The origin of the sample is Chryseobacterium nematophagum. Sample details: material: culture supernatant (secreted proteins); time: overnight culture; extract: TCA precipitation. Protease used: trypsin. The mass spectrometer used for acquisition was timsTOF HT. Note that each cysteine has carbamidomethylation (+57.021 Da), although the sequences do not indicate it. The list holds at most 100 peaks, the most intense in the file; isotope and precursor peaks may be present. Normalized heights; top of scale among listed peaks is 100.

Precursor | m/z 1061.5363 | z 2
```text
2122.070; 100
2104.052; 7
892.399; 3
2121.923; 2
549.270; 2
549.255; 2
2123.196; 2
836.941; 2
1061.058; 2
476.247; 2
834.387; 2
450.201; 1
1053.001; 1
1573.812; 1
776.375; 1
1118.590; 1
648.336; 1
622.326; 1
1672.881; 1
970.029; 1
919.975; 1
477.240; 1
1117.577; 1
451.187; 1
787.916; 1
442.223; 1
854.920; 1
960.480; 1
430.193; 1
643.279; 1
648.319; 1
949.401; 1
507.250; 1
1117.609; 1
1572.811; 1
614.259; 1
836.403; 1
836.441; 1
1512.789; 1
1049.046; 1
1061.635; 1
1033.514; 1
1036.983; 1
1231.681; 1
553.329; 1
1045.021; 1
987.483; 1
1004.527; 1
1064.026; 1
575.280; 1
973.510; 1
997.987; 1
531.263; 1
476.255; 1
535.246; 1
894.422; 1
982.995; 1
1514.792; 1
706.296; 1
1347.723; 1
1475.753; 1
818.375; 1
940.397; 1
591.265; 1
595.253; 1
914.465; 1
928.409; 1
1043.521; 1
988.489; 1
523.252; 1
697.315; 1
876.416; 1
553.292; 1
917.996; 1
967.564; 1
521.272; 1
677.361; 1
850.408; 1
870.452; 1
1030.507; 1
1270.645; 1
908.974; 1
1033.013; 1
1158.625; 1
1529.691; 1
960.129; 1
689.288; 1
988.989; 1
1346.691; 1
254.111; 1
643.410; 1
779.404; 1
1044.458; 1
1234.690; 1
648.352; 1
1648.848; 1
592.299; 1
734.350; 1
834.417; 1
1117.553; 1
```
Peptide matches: {"GTQYVVQ[Deamidated]DLGIIKDDASNGK": "highly likely"}
Monoisotopic mass: 2121.0590 Da
Precursor mass error: -0.4 ppm
Protein: T9SS C-terminal target domain-containing protein (D1632_00030, A0A3M7LGI3)
Residues: 165-184
Measured neutral mass: 2121.058 Da
Stretches of unproven order: T2-Y4, Q7-D8, G10-I12, A16-K20
Identified fragments:
mz,ion
450.201,b4
476.247,y5
521.272,a5
531.263,b5-H2O
549.270,b5
591.265,y6
648.336,b6
706.296,y7
834.387,y8
836.941,y16^2+
892.399,b8
973.510,y18-H2O^2+
987.483,b9-H2O
988.489,b9-H2O M+1
1033.013,y19^2+
1033.514,y19^2+ M+1
1043.521,y10-NH3
1117.577,y11
1514.792,b14-NH3
1573.812,y15
1672.881,y16
2122.070,prec